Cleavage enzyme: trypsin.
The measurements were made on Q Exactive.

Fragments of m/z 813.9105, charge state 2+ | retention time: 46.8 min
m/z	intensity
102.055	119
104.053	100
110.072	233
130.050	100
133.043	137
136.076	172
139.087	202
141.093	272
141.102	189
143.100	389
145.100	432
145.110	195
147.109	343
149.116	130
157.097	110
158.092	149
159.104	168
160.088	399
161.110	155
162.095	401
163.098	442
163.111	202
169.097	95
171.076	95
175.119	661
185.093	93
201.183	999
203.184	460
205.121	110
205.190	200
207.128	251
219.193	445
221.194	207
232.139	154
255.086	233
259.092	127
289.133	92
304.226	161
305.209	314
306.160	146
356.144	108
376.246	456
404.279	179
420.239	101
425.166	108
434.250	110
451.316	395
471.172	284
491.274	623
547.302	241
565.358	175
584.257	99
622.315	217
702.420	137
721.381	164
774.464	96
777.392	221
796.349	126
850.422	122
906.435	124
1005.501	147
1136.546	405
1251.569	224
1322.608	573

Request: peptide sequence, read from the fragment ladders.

Since the precursor at m/z 813.9105 has charge 2+, its neutral mass is 1625.806 Da.

Here is the y series, read from the C-terminus and starting from water plus a proton (19.018):
y1 175.119: +156.101 = R
y2 306.160: +131.041 = M
y4 547.302: +241.142 = a gap that could be L/I + Q
y6 777.392: +230.090 = a gap that could be E + T, or M + V
y7 906.435: +129.043 = E
y8 1005.501: +99.066 = V
y9 1136.546: +131.045 = M
y10 1251.569: +115.023 = D
Final y -> MH+: 375.24 = A with the terminal +304.21

With a proton (1.007) as the starting point, the b ladder from the N-terminus reads:
b1 376.246: +375.239 = A with the terminal +304.21
b2 491.274: +115.028 = D
b3 622.315: +131.041 = M
b4 721.381: +99.066 = V
b5 850.422: +129.041 = E

Putting the steps together: [iTRAQ8plex]-ADMVE<230.090><241.142>MR. This is not a full sequence.

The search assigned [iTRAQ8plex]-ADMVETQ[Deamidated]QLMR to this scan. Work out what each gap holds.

Gap 230.090 -> TQ[Deamidated] (230.090)
Gap 241.142 -> QL (241.143)
The whole peptide comes to 1625.806 Da, against 1625.806 measured.

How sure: strong, 95%
Fragment assignments:
102.06  Imm-E
104.05  Imm-M
158.09  y1-NH3
175.12  y1
289.13  y2-NH3
306.16  y2
376.25  b1
491.27  b2
547.30  y4
622.32  b3
721.38  b4
777.39  y6
850.42  b5
906.44  y7
1005.50  y8
1136.55  y9
1251.57  y10